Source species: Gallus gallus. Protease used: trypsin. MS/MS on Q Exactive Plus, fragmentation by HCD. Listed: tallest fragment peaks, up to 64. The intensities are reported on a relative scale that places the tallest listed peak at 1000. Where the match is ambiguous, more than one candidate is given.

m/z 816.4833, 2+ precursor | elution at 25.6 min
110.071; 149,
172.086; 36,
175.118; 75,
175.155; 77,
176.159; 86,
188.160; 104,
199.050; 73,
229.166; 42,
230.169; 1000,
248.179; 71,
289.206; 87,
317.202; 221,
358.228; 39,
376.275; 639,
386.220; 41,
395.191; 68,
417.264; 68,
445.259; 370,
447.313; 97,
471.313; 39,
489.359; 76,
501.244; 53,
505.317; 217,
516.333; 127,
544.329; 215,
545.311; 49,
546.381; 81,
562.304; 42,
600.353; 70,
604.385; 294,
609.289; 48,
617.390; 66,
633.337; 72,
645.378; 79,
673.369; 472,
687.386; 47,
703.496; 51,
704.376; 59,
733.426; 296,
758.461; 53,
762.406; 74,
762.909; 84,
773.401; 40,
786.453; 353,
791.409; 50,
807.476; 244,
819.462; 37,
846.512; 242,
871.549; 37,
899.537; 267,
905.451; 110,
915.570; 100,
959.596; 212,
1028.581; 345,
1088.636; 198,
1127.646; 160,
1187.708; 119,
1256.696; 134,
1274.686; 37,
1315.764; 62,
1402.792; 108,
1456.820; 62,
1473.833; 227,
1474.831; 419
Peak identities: 376.275 is y1 | 505.317 is y2 | 604.385 is y3 | 733.426 is y4 | 846.512 is y5 | 959.596 is y6 | 1088.636 is y7 | 1187.708 is y8 | 1315.764 is y9 | 317.202 is b1 | 445.259 is b2 | 544.329 is b3 | 673.369 is b4 | 786.453 is b5 | 899.537 is b6 | 1028.581 is b7 | 1127.646 is b8 | 1256.696 is b9 | 289.206 is a1 | 417.264 is a2 | 516.333 is a3 | 645.378 is a4 | 758.461 is a5 | 807.476 is precursor-18^2 | 230.169 is intact tag
Potential peptides: {"[TMT6plex]-SQVELLEVEK[TMT6plex]": 0.99}
Chemical formula: C67[13C]8H128N14[15N]2O23
Monoisotopic mass: 1630.9547 Da
Precursor error: -1.6 ppm
Measured neutral mass: 1630.952 Da